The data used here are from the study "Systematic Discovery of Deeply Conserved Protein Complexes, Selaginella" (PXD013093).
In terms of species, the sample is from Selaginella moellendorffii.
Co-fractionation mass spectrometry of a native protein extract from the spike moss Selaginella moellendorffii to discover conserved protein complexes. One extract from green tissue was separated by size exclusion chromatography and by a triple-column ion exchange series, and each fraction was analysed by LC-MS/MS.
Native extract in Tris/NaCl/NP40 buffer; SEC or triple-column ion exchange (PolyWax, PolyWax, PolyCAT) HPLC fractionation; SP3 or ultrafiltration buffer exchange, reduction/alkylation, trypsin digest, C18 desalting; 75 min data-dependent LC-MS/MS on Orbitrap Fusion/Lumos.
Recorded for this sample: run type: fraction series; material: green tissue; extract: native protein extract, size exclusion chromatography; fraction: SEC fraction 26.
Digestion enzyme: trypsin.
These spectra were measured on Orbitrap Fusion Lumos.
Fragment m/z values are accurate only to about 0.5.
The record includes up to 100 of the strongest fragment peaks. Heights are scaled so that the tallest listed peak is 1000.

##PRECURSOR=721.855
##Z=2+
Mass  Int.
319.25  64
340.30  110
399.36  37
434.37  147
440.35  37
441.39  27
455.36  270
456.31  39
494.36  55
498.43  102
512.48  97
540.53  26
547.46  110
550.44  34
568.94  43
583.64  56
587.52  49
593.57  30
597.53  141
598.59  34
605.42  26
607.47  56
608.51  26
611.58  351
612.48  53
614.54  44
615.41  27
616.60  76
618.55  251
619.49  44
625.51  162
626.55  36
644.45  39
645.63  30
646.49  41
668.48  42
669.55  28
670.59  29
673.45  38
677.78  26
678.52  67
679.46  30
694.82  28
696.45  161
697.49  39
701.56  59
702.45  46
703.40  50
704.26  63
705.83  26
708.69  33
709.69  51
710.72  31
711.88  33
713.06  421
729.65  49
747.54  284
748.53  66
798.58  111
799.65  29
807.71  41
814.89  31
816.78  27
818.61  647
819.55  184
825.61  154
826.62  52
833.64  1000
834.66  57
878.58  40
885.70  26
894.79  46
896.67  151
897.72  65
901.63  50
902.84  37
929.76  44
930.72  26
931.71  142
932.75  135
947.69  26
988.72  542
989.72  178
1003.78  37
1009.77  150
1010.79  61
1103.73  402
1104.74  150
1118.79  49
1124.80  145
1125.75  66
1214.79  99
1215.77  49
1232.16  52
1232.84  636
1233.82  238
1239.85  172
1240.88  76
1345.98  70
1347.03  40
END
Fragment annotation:
340.30 b3
434.37 y4
455.36 b4
456.31 b4 iso1
494.36 b5-H2O
512.48 b5
547.46 y5
597.53 a6
607.47 b6-H2O
608.51 b6-H2O iso1
618.55 y6
619.49 y6 iso1
625.51 b6
626.55 b6 iso1
678.52 b7-H2O
679.46 b7-H2O iso1
696.45 b7
697.49 b7 iso1
713.06 parent-H2O 2+
729.65 y7-H2O
747.54 y7
748.53 y7 iso1
818.61 y8
819.55 y8 iso1
825.61 b8
826.62 b8 iso1
878.58 b9-H2O
896.67 b9
897.72 b9 iso1
931.71 y9
988.72 y10
989.72 y10 iso1
1009.77 b10
1010.79 b10 iso1
1103.73 y11
1104.74 y11 iso1
1124.80 b11
1125.75 b11 iso1
1214.79 y12-H2O
1232.84 y12
1233.82 y12 iso1
1239.85 b12
1240.88 b12 iso1
Putative peptide: PLEDGLAEAIDDGK (0.99)
PTMs: none | Bonds covered: 11 of 13 | Order not shown by the fragments: P1-L2, G13-K14